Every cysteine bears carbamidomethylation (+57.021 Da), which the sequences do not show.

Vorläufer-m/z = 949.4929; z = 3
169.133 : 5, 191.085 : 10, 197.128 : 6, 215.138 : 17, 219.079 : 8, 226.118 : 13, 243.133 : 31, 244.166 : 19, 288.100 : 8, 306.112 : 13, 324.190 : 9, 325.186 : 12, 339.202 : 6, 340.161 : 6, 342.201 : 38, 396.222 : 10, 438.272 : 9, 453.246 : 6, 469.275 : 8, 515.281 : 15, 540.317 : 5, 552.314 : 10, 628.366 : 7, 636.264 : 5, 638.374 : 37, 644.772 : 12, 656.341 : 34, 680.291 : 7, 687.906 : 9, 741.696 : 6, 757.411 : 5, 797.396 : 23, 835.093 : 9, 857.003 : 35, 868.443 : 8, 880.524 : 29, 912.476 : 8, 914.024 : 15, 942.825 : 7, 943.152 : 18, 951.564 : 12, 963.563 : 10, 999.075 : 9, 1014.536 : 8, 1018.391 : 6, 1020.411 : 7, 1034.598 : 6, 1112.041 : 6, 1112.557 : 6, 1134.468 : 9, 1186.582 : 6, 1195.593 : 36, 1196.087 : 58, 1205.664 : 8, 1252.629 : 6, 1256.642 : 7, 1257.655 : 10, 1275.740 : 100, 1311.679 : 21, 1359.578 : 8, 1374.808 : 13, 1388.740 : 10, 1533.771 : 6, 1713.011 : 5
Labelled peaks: 169.13 (internal-VP-CO) | 191.09 (a2) | 197.13 (internal-VP) | 219.08 (b2) | 226.12 (internal-PQ) | 244.17 (y2) | 288.10 (b3-H2O) | 306.11 (b3) | 325.19 (internal-PVQ) | 339.20 (internal-PGAI) | 340.16 (internal-NPGA) | 396.22 (internal-PVQA) | 438.27 (internal-PGAIV) | 469.28 (y4) | 540.32 (y10^2) | 638.37 (y12^2) | 687.91 (y13^2) | 857.00 (y17^2) | 880.52 (y8) | 914.02 (y18^2) | 951.56 (y9) | 963.56 (y19^2) | 999.08 (y20^2) | 1020.41 (b11) | 1034.60 (y21^2) | 1134.47 (b12) | 1205.66 (y25^2) | 1275.74 (y12) | 1359.58 (b15) | 1374.81 (y13) | 1713.01 (y17)
Matches:
1. SMSMGGNNAAVNPGAIVPVQAPVSKPQPK: 99%
Chemical formula: C122H204N36O38S2; Theoretical neutral mass: 2845.4579 Da; Precursor error: -0.4 ppm; Order not shown by the fragments: S1-M2, G5-N8, P13-A15, P18-V19, P22-K25, P26-Q27, P28-K29

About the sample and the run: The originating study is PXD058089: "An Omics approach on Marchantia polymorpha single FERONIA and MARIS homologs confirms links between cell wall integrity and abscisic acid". Organism: Marchantia polymorpha. Sample conditions: run type: fraction series; material: thallus with rhizoids; pooled conditions: Tak-1, Tak-2, Mpfer-1, Mpmri-1; extract: strong cation exchange fractionation; fraction: SCX fraction 6. The protease used was trypsin. The measurements used Q Exactive Plus as the mass spectrometer and HCD for fragmentation.